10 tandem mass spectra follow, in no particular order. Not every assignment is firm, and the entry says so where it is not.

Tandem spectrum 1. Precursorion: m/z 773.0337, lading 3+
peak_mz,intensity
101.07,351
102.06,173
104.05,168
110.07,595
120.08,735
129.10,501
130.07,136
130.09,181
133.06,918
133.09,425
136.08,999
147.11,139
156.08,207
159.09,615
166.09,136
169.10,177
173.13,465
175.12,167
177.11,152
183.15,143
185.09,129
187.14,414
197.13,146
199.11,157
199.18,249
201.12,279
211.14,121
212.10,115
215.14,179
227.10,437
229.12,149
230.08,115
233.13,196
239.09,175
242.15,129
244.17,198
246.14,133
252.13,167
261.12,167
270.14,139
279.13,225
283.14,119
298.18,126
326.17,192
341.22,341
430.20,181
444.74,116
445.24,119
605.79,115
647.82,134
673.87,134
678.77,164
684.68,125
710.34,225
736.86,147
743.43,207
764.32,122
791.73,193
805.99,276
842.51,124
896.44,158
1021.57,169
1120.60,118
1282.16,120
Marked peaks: none
ID: no peptide assigned
Neutral mass: 2316.079 Da

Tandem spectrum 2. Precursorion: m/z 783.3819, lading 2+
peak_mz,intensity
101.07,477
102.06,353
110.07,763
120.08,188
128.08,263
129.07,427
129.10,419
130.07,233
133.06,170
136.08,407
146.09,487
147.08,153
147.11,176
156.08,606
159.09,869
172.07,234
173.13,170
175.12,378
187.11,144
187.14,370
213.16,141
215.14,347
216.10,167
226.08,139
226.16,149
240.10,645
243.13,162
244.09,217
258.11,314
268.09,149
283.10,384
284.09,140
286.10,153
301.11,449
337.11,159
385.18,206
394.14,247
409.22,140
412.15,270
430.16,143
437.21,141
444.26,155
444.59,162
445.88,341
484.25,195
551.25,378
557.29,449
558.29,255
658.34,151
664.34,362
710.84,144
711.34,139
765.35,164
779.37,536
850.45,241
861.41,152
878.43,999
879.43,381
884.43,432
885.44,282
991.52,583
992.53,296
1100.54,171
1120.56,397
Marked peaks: none
ID: not identified
Neutral mass: 1564.749 Da

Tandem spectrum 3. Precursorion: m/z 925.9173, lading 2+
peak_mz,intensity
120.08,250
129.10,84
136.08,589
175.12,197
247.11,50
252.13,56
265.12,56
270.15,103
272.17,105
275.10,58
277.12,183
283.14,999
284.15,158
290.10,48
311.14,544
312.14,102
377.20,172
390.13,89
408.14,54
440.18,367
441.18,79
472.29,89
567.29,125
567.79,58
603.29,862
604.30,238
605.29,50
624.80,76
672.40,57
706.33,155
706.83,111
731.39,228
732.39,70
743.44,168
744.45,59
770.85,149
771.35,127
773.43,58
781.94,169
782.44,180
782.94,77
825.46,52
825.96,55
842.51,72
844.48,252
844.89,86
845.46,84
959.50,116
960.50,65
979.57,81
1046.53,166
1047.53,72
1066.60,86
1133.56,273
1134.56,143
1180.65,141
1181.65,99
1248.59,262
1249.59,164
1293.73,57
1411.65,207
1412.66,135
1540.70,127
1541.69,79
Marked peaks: none
ID: no peptide assigned
Neutral mass: 1849.820 Da

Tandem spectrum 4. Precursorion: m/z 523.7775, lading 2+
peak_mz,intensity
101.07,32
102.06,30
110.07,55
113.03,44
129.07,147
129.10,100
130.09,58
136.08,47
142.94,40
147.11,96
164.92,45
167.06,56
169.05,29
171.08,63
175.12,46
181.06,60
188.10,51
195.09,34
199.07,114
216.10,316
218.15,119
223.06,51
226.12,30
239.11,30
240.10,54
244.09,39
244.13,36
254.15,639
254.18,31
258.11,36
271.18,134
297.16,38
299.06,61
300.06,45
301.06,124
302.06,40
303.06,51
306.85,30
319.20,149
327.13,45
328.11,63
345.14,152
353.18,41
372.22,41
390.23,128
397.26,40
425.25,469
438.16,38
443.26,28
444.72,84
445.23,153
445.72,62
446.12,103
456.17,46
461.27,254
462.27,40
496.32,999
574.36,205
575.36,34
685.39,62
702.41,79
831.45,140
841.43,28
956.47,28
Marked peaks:
| m/z | ion |
|---|---|
| 175.12 | y1 +R |
| 303.06 | y2 +K |
| 461.27 | y4 +SA |
| 574.36 | y5 +I |
| 702.41 | y6 +K |
| 345.14 | b2 +Y[+79.9663]T |
| 443.26 | y4-H2O |
| 685.39 | y6-NH3 |
| 327.13 | b2-H2O |
| 456.17 | b3-NH3 |
| 216.10 | a1 |
| 445.23 | a3 |
| 462.27 | y4 M+1 |
| 575.36 | y5 M+1 |
ID: Y[+79.9663]TKISAKR
Estimated confidence: 75%
Lower-ranked matches: YT[+79.9663]KISAKR, 25%
Neutral mass: 1045.540 Da

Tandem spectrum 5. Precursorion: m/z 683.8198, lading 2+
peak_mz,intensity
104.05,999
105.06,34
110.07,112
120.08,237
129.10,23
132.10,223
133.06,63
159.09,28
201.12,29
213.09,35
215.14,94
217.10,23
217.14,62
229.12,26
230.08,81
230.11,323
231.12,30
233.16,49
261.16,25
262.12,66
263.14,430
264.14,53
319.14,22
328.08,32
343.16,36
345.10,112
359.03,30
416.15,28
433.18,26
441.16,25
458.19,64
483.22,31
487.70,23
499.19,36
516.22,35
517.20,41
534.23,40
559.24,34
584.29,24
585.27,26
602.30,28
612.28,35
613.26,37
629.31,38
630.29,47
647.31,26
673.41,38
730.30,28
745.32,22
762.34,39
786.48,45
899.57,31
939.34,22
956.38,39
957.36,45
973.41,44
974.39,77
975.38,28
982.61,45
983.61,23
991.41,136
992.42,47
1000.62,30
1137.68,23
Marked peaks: none
ID: no confident match
Neutral mass: 1365.625 Da

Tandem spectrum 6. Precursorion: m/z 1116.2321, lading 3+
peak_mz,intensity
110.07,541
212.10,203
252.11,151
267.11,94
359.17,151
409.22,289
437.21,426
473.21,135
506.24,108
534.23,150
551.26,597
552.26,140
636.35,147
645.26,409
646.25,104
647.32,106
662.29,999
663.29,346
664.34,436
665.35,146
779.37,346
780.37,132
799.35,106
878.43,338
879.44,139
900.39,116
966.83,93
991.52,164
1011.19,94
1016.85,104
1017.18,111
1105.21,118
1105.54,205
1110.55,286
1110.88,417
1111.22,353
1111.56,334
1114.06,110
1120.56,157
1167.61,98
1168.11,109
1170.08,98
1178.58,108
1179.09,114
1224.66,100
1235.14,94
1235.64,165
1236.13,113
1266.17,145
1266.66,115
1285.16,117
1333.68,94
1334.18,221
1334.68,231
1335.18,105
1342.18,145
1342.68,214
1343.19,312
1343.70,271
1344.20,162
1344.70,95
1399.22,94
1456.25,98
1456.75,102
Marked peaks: none
ID: unknown
Neutral mass: 3345.674 Da

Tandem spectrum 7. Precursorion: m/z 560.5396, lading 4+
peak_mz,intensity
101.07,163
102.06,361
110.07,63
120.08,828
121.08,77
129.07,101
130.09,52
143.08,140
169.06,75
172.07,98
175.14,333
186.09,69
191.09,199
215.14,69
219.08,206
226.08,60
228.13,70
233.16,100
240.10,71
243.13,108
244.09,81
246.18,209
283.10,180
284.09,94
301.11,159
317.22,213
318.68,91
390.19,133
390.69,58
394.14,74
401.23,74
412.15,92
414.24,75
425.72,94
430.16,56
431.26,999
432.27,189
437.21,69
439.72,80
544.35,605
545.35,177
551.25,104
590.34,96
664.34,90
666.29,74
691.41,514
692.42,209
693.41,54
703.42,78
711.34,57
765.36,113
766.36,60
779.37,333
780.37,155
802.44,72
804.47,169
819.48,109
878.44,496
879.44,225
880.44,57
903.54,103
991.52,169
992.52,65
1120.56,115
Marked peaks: none
ID: no reliable match
Neutral mass: 2238.129 Da

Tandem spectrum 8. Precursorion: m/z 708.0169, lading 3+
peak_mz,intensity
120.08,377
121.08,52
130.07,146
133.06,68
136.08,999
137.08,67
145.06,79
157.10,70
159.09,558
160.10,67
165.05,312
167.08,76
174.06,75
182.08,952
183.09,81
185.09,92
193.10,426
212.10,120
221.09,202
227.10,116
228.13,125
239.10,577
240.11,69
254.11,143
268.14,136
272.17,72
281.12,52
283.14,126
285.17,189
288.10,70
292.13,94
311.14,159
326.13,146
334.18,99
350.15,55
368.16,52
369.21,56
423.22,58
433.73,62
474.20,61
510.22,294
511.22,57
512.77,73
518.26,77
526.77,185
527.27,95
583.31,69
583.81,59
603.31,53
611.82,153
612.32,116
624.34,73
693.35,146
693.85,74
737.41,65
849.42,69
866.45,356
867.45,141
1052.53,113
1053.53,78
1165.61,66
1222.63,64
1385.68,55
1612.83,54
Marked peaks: none
ID: not identified
Neutral mass: 2121.029 Da

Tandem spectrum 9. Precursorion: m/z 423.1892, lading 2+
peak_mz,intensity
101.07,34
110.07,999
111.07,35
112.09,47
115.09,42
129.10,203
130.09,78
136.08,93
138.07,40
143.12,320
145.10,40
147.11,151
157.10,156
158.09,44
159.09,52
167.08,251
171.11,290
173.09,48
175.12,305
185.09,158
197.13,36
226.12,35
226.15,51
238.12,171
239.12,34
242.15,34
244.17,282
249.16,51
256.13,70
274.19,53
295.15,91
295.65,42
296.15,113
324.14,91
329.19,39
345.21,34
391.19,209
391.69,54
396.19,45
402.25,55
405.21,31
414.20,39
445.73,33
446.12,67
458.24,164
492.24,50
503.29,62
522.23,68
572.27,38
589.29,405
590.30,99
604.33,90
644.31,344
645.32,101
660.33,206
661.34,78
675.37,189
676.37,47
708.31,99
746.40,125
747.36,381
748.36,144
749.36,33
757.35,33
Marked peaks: none
ID: no peptide assigned
Neutral mass: 844.364 Da

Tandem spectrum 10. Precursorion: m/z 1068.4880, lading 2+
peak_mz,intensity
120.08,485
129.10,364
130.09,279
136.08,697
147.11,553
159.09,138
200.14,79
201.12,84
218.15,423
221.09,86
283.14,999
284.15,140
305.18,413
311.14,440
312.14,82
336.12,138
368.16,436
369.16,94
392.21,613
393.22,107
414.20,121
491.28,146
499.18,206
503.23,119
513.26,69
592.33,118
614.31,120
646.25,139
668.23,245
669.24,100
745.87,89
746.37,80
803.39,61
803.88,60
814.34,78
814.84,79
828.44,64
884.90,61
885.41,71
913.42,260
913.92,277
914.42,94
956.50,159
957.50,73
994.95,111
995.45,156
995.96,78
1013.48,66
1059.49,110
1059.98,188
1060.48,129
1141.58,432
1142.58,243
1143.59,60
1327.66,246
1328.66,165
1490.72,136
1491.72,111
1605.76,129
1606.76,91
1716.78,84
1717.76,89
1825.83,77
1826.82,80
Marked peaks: none
ID: none found
Neutral mass: 2134.961 Da

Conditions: The sample material stems from Oryza sativa. The study asks how the rice NAC transcription factor ONAC023 is moved into the nucleus under drought and heat stress. Anti-FLAG immunoprecipitation followed by mass spectrometry was done on seedlings of a line overexpressing FLAG-tagged ONAC023 and on wild-type seedlings, after drought or heat stress, in two repeats, to find interacting proteins. Sample conditions: strain: Zhonghua 11 (japonica); material: seedlings; extract: anti-FLAG immunoprecipitation, in-gel trypsin digest. Spectra were acquired on LTQ Orbitrap Velos. Fragments were measured at unit resolution, so match them within 0.5 m/z.